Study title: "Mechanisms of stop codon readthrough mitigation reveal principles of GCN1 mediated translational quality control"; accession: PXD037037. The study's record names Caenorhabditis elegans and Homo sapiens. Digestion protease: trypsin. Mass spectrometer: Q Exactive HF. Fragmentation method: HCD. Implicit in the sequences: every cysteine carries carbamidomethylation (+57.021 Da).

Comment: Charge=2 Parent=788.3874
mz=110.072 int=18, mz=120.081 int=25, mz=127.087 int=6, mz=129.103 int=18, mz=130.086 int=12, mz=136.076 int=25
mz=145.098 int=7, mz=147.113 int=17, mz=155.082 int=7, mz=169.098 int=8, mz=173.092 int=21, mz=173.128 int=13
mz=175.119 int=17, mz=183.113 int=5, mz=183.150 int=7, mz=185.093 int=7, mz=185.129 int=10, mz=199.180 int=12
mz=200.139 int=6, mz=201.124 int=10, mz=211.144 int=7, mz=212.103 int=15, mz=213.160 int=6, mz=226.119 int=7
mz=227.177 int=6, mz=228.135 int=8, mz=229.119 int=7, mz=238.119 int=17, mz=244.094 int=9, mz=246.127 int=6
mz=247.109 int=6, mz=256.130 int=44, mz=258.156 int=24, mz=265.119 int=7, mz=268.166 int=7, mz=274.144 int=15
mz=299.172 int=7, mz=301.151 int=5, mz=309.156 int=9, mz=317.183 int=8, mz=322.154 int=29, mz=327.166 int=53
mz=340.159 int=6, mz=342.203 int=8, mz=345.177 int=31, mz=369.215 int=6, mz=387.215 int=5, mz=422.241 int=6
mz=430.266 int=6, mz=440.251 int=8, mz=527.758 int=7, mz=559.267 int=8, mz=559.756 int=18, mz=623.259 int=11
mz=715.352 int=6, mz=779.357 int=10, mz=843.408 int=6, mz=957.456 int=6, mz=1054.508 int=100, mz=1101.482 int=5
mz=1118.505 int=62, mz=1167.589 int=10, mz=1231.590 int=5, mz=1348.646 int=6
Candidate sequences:
* ATTALPNQGVWDM[Oxidation]R [0.99]
Elemental formula: C67H106N20O22S
Monoisotopic mass: 1574.7511 Da
Cleavages seen: 7 of 13
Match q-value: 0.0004
Source protein: Protein argonaute-1 (alg-2, O16720)
Location: 474-487
Organism: Caenorhabditis elegans
Measured neutral mass: 1574.760 Da
Peak labels: 175.119 = y1, 322.154 = y2, 623.259 = y4, 779.357 = y6, 1118.505 = y9, 559.756 = y9^2+, 1231.590 = y10, 173.092 = b2, 345.177 = b4, 258.156 = y2-CH4SO, 559.267 = y4-CH4SO, 715.352 = y6-CH4SO, 843.408 = y7-CH4SO, 957.456 = y8-CH4SO, 1054.508 = y9-CH4SO, 1101.482 = y9-NH3, 527.758 = y9-CH4SO^2+, 1167.589 = y10-CH4SO, 155.082 = b2-H2O, 256.130 = b3-H2O, 327.166 = b4-H2O, 440.251 = b5-H2O, 145.098 = a2, 317.183 = a4, 340.159 = internal PNQ